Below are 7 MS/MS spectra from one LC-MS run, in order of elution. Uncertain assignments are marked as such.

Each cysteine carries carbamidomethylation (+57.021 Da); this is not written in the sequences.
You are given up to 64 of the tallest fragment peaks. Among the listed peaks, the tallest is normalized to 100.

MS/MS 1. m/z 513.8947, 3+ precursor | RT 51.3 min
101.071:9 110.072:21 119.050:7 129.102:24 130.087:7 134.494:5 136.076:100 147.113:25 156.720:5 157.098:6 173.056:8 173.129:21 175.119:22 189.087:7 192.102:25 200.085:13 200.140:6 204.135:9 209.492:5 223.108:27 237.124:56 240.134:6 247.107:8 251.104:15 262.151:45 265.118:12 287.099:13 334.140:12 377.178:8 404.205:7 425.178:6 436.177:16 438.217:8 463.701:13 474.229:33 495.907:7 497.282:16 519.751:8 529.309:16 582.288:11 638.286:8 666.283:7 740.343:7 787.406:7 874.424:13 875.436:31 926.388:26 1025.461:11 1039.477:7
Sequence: YTSYVGEEHPN[+0.9840]SR
Estimated probability: 99%
PTMs: deamidation on N11 | Share of listed intensity explained: 58% | Cleavages seen: 7 of 12
Fragment ions:
110.072 → imm. H
129.102 → internal VG-CO
136.076 → imm. Y
157.098 → internal VG
175.119 → y1
189.087 → internal TS
223.108 → internal SY-CO
237.124 → a2
247.107 → b2-H2O
251.104 → internal SY
262.151 → y2
265.118 → b2
334.140 → b3-H2O
377.178 → y3
463.701 → y8(2+)
474.229 → y4
638.286 → y11(2+)
926.388 → y8
1025.461 → y9

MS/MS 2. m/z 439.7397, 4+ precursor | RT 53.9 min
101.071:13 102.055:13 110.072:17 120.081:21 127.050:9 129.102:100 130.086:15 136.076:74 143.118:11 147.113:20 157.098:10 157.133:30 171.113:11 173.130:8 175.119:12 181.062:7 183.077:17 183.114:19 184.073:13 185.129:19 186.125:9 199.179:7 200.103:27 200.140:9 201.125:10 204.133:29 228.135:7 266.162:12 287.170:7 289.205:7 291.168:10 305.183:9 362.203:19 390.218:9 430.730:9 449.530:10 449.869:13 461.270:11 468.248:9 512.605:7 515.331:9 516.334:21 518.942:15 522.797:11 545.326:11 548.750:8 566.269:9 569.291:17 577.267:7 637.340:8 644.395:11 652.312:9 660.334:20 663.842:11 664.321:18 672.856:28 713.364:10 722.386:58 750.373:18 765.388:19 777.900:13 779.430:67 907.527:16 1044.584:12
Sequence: IAQVAN[+0.9840]NHKPLTYTGK
Estimated probability: 60%
Alternatives: IAQVANN[+0.9840]HKPLTYTGK (40%)
The site of the modification is ambiguous.
Fragment ions (top candidate):
101.071 → imm. Q
110.072 → imm. H
129.102 → y1-H2O
130.086 → y1-NH3
136.076 → imm. Y
143.118 → internal VA-CO
147.113 → y1
157.133 → a2
171.113 → internal VA
185.129 → b2
186.125 → y2-H2O
200.103 → internal AQ
200.140 → internal QV-CO
204.133 → y2
228.135 → internal QV
266.162 → internal HK
287.170 → y3-H2O
305.183 → y3
390.218 → y7(2+)
468.248 → y4
522.797 → y9(2+)
569.291 → y5
637.340 → y11(2+)
663.842 → y12-H2O(2+)
672.856 → y12(2+)
722.386 → y13(2+)
777.900 → y14-NH3(2+)
779.430 → y7
907.527 → y8
1044.584 → y9

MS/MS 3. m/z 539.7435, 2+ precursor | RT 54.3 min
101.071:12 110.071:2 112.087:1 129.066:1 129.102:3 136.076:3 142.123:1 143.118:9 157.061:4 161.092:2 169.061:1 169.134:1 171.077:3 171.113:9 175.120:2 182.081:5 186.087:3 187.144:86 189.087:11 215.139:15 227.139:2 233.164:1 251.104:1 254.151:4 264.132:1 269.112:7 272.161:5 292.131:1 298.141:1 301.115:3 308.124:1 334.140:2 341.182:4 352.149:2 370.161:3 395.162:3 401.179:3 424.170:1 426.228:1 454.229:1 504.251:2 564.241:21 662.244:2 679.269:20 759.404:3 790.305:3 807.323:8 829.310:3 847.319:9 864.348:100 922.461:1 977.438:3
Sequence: TLGQDYD[-18.0106]ER
Estimated probability: 60%
Alternatives: TLGQDYDE[-18.0106]R (30%)
The site of the modification is ambiguous.
Fragment ions (top candidate):
101.071 → imm. Q
112.087 → imm. R-NH3
136.076 → imm. Y
143.118 → internal LG-CO
171.113 → internal LG
175.120 → y1
186.087 → internal GQ
187.144 → a2
215.139 → b2
254.151 → b3-H2O
272.161 → b3
301.115 → internal GQD
395.162 → y6-H2O(2+)
401.179 → y3
564.241 → y4
662.244 → y5-NH3
679.269 → y5
790.305 → y6-NH3
807.323 → y6
847.319 → y7-NH3
864.348 → y7
977.438 → y8

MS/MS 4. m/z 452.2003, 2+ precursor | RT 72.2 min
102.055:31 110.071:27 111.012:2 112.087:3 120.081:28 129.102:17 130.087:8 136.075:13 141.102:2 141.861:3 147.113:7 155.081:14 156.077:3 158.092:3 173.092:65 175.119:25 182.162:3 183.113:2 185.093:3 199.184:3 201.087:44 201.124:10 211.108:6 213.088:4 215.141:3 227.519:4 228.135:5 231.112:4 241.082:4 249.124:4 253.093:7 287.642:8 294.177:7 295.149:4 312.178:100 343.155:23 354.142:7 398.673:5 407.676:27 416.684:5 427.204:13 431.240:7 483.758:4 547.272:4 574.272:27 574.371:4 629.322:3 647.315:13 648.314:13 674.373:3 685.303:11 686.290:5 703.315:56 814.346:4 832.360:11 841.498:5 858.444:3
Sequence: AEEFDHR
Estimated probability: 99%
PTMs: none | Share of listed intensity explained: 72% | Cleavages seen: 6 of 6
Fragment ions:
102.055 → imm. E
110.071 → imm. H
112.087 → imm. R-NH3
120.081 → imm. F
158.092 → y1-NH3
173.092 → a2
175.119 → y1
201.087 → b2
253.093 → internal DH
287.642 → y4(2+)
295.149 → y2-NH3
312.178 → y2
343.155 → y5-H2O(2+)
407.676 → y6-H2O(2+)
416.684 → y6(2+)
427.204 → y3
574.272 → y4
685.303 → y5-H2O
686.290 → y5-NH3
703.315 → y5
814.346 → y6-H2O
832.360 → y6

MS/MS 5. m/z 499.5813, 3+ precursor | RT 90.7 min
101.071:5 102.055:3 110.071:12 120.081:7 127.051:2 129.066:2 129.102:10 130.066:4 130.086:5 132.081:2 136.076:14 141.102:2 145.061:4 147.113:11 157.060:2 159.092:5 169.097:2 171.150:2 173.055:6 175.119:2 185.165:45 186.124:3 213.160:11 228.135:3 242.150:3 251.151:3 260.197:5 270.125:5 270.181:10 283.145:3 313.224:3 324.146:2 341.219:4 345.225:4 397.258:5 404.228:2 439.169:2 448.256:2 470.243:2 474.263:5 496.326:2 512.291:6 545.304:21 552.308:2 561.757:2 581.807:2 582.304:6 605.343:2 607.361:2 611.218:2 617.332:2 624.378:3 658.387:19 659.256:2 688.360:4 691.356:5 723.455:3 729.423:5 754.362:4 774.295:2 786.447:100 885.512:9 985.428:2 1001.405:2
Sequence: N[+0.9840]GDWHYVQVHIK
Estimated probability: 99%
PTMs: deamidation on N1 | Share of listed intensity explained: 25% | Cleavages seen: 10 of 11
Fragment ions:
101.071 → imm. Q
110.071 → imm. H
129.102 → y1-H2O
130.086 → y1-NH3
136.076 → imm. Y
145.061 → a2
147.113 → y1
159.092 → imm. W
173.055 → b2
260.197 → y2
397.258 → y3
496.326 → y4
512.291 → y8(2+)
607.361 → y5-NH3
611.218 → b5
624.378 → y5
691.356 → y11(2+)
723.455 → y6
774.295 → b6
1001.405 → b8

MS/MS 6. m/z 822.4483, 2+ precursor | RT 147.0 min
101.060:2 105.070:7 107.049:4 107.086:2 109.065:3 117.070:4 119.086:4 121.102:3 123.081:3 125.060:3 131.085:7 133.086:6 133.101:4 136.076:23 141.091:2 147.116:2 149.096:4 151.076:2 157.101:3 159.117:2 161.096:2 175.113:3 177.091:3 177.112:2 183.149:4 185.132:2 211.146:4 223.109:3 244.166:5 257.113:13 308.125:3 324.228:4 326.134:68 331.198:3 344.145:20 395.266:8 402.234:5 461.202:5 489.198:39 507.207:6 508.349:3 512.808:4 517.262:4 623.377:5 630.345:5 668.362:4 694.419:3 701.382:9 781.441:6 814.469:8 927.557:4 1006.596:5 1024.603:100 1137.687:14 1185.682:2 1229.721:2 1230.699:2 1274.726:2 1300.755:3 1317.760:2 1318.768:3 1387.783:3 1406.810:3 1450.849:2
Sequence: [+27.9949]-EVSYIPLLAIDASPK
Estimated probability: 90%
PTMs: formylation on the N-terminus | Share of listed intensity explained: 76% | Cleavages seen: 13 of 14
Fragment ions:
136.076 → imm. Y
147.116 → y1
183.149 → internal IP-CO
211.146 → internal IP
244.166 → y2
257.113 → b2
324.228 → internal IPL
326.134 → b3-H2O
331.198 → y3
344.145 → b3
395.266 → internal PLLA
402.234 → y4
489.198 → b4-H2O
507.207 → b4
508.349 → internal PLLAI
512.808 → y10(2+)
517.262 → y5
623.377 → internal PLLAID
630.345 → y6
701.382 → y7
814.469 → y8
927.557 → y9
1006.596 → y10-H2O
1024.603 → y10
1137.687 → y11
1300.755 → y12
1387.783 → y13

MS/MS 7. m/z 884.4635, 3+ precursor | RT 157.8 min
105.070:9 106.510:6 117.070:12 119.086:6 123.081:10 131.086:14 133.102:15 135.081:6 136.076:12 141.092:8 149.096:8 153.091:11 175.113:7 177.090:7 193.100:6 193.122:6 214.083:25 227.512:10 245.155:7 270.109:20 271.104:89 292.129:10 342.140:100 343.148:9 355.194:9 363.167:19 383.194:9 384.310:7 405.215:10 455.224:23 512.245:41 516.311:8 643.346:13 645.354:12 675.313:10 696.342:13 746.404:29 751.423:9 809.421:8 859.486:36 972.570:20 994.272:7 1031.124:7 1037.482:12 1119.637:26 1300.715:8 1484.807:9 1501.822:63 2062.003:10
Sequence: [+27.9949]-GQGALGYAQYLPGDIFLLTEQQLK
Estimated probability: 90%
PTMs: formylation on the N-terminus | Share of listed intensity explained: 71% | Cleavages seen: 13 of 23
Fragment ions:
136.076 → imm. Y
214.083 → b2
270.109 → internal PGD
271.104 → b3
292.129 → internal QY
342.140 → b4
363.167 → internal YAQ
383.194 → internal LPGD
405.215 → internal QYL
455.224 → b5
512.245 → b6
516.311 → y4
643.346 → internal PGDIFL
645.354 → y5
675.313 → b7
746.404 → y6
751.423 → y13(2+)
859.486 → y7
972.570 → y8
1119.637 → y9
1484.807 → y13-NH3
1501.822 → y13

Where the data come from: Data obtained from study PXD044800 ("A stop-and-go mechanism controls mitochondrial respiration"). Sample source (organism): Saccharomyces cerevisiae. Experimental condition: material: mitochondria. Cleavage enzyme: trypsin. The instrument used was Orbitrap Exploris 480.